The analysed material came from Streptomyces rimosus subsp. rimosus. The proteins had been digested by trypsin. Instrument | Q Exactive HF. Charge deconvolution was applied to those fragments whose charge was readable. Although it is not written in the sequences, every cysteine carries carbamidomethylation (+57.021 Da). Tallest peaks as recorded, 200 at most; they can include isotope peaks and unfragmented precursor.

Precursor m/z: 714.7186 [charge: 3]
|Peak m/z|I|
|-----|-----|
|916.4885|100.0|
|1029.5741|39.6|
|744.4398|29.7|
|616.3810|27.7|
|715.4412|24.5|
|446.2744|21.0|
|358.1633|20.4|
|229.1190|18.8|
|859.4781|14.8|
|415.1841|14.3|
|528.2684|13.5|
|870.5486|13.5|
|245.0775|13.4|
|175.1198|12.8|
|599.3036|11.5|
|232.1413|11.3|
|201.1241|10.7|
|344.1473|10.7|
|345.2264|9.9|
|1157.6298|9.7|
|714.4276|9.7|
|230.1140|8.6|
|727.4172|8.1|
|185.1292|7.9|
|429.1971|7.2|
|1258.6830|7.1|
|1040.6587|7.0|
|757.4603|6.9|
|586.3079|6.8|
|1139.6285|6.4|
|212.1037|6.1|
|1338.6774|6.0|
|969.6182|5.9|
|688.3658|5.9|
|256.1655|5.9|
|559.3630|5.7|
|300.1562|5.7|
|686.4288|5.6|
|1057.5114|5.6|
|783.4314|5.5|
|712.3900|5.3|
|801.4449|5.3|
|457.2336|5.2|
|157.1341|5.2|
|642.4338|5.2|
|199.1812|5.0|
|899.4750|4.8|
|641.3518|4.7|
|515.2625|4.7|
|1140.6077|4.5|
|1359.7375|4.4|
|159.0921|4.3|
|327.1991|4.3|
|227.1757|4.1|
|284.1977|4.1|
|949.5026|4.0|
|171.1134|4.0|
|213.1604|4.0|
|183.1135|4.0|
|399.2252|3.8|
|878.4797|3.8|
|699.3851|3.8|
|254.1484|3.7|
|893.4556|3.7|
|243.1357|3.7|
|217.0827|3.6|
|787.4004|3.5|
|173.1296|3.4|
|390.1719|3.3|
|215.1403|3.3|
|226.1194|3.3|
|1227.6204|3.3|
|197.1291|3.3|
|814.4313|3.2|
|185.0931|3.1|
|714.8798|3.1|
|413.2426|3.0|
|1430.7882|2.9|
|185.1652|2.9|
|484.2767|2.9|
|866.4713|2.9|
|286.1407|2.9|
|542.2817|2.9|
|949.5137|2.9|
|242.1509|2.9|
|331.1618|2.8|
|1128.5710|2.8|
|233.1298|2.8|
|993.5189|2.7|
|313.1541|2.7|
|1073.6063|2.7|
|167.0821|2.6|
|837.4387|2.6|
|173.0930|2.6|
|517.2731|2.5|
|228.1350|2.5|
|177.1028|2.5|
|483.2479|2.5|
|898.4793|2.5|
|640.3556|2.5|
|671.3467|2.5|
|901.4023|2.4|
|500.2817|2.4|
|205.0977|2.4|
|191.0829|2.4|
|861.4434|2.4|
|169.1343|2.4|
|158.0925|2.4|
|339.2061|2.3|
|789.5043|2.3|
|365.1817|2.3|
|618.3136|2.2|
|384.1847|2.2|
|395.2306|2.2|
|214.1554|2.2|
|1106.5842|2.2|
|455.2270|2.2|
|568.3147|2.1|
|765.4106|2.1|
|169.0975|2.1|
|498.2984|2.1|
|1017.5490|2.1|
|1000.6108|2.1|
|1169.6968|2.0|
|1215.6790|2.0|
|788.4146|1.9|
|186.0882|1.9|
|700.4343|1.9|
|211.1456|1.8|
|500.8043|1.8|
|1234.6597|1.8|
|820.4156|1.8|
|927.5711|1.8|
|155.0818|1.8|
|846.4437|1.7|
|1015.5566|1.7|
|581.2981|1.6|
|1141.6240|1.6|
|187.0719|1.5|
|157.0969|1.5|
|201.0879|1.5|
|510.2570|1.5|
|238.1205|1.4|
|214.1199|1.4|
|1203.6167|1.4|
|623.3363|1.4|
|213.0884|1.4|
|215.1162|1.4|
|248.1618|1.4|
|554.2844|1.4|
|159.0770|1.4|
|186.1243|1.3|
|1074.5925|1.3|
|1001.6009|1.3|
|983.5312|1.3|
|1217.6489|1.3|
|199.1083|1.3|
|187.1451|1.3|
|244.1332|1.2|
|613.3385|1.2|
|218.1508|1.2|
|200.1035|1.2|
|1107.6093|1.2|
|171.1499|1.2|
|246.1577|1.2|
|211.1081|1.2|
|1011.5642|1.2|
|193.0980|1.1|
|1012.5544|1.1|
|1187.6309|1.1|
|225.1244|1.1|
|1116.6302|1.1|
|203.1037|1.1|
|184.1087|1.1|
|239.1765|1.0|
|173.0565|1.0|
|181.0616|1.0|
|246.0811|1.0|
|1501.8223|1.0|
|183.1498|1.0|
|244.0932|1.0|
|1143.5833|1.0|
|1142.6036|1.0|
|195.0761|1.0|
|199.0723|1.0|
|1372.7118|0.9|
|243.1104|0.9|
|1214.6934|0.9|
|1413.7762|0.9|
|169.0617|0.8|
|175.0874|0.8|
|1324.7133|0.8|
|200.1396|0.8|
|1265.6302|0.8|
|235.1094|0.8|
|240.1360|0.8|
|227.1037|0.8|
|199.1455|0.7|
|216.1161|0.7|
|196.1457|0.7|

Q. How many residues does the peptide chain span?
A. Number of residues: 21.

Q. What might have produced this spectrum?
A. IDEVALAATTQIGDQGLTLGR (confidence 99%)

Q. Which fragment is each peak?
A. 175.1198 y(1) | 232.1413 y(2) | 345.2264 y(3) | 446.2744 y(4) | 559.3630 y(5) | 616.3810 y(6) | 744.4398 y(7) | 916.4885 y(9) | 1029.5741 y(10) | 1157.6298 y(11) | 1258.6830 y(12) | 1359.7375 y(13) | 229.1190 b(2) | 358.1633 b(3) | 457.2336 b(4) | 528.2684 b(5) | 641.3518 b(6) | 712.3900 b(7) | 783.4314 b(8) | 158.0925 y(1)-NH3 | 215.1162 y(2)-NH3 | 727.4172 y(7)-NH3 | 898.4793 y(9)-H2O | 1011.5642 y(10)-H2O | 1012.5544 y(10)-NH3 | 1139.6285 y(11)-H2O | 1140.6077 y(11)-NH3 | 211.1081 b(2)-H2O | 510.2570 b(5)-H2O | 623.3363 b(6)-H2O | 765.4106 b(8)-H2O | 866.4713 b(9)-H2O | 201.1241 a(2) | 155.0818 internal AT-H2O | 157.1341 internal AL-CO | 171.1134 internal VA | 173.0565 internal GD | 173.0930 internal AT | 185.0931 internal TT-H2O | 185.1292 internal AL | 186.0882 internal QG | 187.1451 internal LT-CO | 197.1291 internal LT-H2O | 203.1037 internal TT | 212.1037 internal TQ-H2O | 214.1554 internal QI-CO | 215.1403 internal LT | 217.0827 internal DE-CO | 230.1140 internal TQ | 242.1509 internal QI | 244.0932 internal DQ | 245.0775 internal DE | 256.1655 internal ALA | 284.1977 internal VAL | 286.1407 internal IGD | 300.1562 internal EVA | 313.1541 internal TTQ-H2O | 331.1618 internal TTQ | 344.1473 internal DEV | 413.2426 internal EVAL | 415.1841 internal DEVA | 246.0811 internal DE M+1

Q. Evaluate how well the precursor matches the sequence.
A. The error is +0.5 ppm, given a calculated m/z of 714.7182.

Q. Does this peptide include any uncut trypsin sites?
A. No missed cleavages.

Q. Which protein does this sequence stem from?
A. 3-oxoadipyl-CoA/3-oxo-5,6-dehydrosuberyl-CoA thiolase (paaJ3, A0ABY3YWU4), residues 55 to 75.